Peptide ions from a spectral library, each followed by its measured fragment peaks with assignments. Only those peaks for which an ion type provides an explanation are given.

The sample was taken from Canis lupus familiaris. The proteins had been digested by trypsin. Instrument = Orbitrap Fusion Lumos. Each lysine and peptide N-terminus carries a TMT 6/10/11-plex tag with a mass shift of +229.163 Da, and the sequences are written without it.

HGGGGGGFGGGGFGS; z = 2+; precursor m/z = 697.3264
1084.515 (57) (b_12)
1056.521 (19) (a_12)
1027.493 (16) (b_11)
913.450 (19) (b_9)
856.428 (38) (b_8)
828.432 (38) (a_8)
709.358 (100) (b_7)
681.360 (9) (a_7)
652.339 (21) (b_6)
595.318 (14) (b_5)
542.760 (25) (b_12++)
538.295 (19) (b_4)
514.249 (51) (b_11++)
505.242 (9) (b_11-H2O++)
485.739 (60) (b_10++)
481.273 (14) (b_3)
457.227 (73) (b_9++)
428.717 (13) (b_8++)
424.251 (10) (b_2)
367.229 (27) (b_1)
355.183 (81) (b_7++)
230.170 (46) (cleaved tag)
205.097 (27) (int. GF)
163.071 (11) (y_2)
145.061 (12) (y_2-H2O)
120.080 (88) (imm. F)
Confidence in the match: 99%

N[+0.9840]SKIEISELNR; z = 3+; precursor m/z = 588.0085
1417.823 (81) (y_10)
1400.804 (5) (y_10-NH3)
1360.774 (29) (b_8)
1342.763 (5) (b_8-H2O)
1332.779 (14) (a_8)
1213.723 (8) (b_7-H2O)
1144.696 (10) (b_6)
1031.616 (30) (b_5)
973.533 (7) (y_8)
902.572 (9) (b_4)
860.449 (9) (y_7)
731.407 (13) (y_6)
687.421 (6) (int. SKIE)
618.321 (8) (y_5)
402.246 (15) (y_3)
395.247 (8) (b_3++)
385.220 (5) (y_3-NH3)
345.197 (100) (b_1)
272.135 (10) (y_2-NH3)
230.170 (62) (cleaved tag)
175.119 (34) (y_1)
158.092 (7) (y_1-NH3)
Confidence in the match: 99%

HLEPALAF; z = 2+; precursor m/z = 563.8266
890.532 (10) (b_6)
862.537 (6) (a_6)
777.448 (55) (b_5)
749.453 (18) (a_5)
706.413 (8) (b_4)
609.357 (69) (b_3)
480.314 (26) (b_2)
452.316 (4) (a_2)
389.227 (20) (b_5++)
367.229 (29) (b_1)
353.708 (100) (b_4++)
282.181 (4) (int. PAL)
237.123 (15) (y_2)
230.170 (10) (cleaved tag)
227.102 (7) (int. EP)
185.128 (4) (int. AL)
169.097 (10) (int. PA)
166.086 (18) (y_1)
157.133 (4) (int. AL-CO)
141.102 (7) (int. PA-CO)
120.080 (9) (imm. F)
Confidence in the match: 99%

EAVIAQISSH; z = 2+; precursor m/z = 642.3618
1041.616 (12) (b_8)
954.585 (13) (b_7)
841.502 (57) (b_6)
713.441 (53) (b_5)
529.319 (46) (b_3)
501.324 (11) (a_3)
430.250 (16) (b_2)
359.214 (9) (b_1)
330.142 (16) (y_3)
243.109 (33) (y_2)
230.170 (100) (cleaved tag)
225.098 (14) (y_2-H2O)
156.076 (54) (y_1)
110.071 (29) (imm. H)
Confidence in the match: 99%

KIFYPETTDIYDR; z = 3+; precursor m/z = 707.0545
1553.859 (43) (b_9)
1532.726 (12) (y_12)
1419.646 (15) (y_11)
1272.572 (20) (y_10)
1236.737 (26) (b_6)
1109.509 (64) (y_9)
1091.500 (7) (y_9-H2O)
1012.458 (12) (y_8)
1010.644 (64) (b_4)
982.648 (74) (a_4)
883.417 (29) (y_7)
847.579 (100) (b_3)
819.585 (37) (a_3)
782.368 (8) (y_6)
768.430 (6) (b_9-H2O++)
701.052 (8) (prec-H2O+++)
700.512 (40) (b_2)
681.322 (8) (y_5)
669.398 (6) (b_7++)
660.392 (8) (b_7-H2O++)
587.428 (16) (b_1)
566.293 (44) (y_4)
555.256 (5) (y_9++)
544.223 (7) (int. PETTD)
294.216 (14) (b_1++)
230.170 (58) (cleaved tag)
227.102 (9) (int. PE)
199.108 (6) (int. PE-CO)
175.118 (47) (y_1)
136.075 (12) (imm. Y)
Confidence in the match: 99%